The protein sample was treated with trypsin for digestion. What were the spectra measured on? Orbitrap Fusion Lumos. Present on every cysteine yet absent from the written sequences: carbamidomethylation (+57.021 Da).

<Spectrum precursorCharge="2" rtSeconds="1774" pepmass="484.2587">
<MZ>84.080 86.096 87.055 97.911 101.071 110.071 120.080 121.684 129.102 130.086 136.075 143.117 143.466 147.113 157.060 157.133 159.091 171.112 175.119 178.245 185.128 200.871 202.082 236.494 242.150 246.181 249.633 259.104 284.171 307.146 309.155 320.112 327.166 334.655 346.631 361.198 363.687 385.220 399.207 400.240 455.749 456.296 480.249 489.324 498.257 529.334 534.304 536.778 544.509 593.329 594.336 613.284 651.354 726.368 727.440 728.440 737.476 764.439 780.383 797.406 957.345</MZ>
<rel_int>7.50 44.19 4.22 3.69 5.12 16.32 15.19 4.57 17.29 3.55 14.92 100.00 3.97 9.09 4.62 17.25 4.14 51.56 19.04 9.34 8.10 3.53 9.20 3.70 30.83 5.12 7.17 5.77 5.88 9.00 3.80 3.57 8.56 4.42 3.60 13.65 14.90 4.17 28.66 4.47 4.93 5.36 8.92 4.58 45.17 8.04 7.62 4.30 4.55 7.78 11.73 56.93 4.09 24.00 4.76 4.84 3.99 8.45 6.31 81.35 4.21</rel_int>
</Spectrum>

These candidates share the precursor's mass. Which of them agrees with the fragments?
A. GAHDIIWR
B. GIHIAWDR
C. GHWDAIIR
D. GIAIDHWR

D: GIAIDHWR. Ion types: b and y; matched: 3 for A, 5 for B, 2 for C and 12 for D.

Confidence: very high, 99%
Peak identities:
86.096 → immonium L/I
110.071 → immonium H
143.117 → a2
157.133 → int IA-CO
159.091 → immonium W
171.112 → b2
175.119 → y1
185.128 → int IA
242.150 → b3
307.146 → y4^2
361.198 → y2
363.687 → y5^2
399.207 → y6^2
455.749 → y7^2
480.249 → y3-H2O
498.257 → y3
613.284 → y4
726.368 → y5
780.383 → y6-NH3
797.406 → y6